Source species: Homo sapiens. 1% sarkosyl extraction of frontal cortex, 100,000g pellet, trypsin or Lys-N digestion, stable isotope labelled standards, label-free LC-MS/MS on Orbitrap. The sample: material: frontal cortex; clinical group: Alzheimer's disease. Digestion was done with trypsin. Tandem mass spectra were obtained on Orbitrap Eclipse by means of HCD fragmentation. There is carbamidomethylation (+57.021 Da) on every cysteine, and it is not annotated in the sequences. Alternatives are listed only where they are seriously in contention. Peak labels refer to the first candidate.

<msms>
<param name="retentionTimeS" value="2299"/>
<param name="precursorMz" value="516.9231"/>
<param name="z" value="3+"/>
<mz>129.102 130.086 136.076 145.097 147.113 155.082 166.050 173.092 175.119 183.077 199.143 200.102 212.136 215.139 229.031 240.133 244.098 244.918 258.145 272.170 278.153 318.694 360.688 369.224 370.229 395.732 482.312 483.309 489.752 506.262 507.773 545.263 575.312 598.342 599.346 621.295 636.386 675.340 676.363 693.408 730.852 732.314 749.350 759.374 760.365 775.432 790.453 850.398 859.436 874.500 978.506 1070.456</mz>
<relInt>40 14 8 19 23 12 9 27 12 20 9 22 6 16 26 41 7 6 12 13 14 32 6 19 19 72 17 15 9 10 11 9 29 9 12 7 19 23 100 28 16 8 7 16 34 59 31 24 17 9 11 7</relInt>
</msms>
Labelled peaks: 147.113 [y1] | 278.153 [y2] | 506.262 [y4] | 621.295 [y5] | 749.350 [y6] | 850.398 [y7] | 978.506 [y8] | 489.752 [y8^2+] | 675.340 [y11^2+] | 200.102 [b2] | 129.102 [y1-H2O] | 130.086 [y1-NH3] | 732.314 [y6-NH3] | 545.263 [y9-H2O^2+] | 730.852 [y12-NH3^2+] | 183.077 [b2-NH3]
Putative IDs:
#1 AQELEKTQDDLMK [0.99]
Modified residues: none; Calculated monoisotopic mass: 1547.7501 Da; Matched intensity: 25%; Backbone bonds with an ion: 8 of 12; From protein: Band 4.1-like protein 3 (EPB41L3, Q9Y2J2); Position in protein: 718-730; Organism: Homo sapiens
Probably co-isolated: GTVVTGTLER, charge 2, m/z 516.79; its peaks: 175.119 [y1] | 258.145 [b3] | 575.312 [y5] | 676.363 [y6] | 775.432 [y7] | 874.500 [y8]